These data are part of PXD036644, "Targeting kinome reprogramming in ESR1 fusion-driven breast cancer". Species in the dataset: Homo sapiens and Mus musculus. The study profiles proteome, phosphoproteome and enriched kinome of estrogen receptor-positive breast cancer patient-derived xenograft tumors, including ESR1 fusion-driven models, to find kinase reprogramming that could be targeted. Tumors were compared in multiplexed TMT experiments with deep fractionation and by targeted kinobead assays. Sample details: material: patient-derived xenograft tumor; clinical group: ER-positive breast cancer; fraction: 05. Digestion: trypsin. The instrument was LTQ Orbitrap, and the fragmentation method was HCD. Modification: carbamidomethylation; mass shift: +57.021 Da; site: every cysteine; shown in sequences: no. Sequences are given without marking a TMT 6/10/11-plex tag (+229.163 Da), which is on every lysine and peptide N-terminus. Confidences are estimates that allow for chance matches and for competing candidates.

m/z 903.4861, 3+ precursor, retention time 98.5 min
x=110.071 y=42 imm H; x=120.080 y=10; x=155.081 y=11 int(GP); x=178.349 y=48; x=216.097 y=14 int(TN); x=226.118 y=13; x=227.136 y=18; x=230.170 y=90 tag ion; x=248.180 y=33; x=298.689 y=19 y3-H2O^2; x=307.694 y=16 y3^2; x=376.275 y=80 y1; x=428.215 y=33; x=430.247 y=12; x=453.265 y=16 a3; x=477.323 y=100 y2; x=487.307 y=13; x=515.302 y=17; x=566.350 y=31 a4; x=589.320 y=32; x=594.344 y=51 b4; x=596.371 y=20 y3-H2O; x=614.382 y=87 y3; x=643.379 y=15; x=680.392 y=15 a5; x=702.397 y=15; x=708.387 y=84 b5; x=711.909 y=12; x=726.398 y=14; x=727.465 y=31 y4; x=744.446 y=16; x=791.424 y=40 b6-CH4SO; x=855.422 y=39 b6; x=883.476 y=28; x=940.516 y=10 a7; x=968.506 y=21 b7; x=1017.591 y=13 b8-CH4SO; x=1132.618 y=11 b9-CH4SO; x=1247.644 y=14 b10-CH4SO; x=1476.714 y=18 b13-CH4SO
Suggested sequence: D(-h2o)GPLNM(ox)ILDDGGDLTNLIHTK
Assignment confidence: 0.35
Alternative assignments: -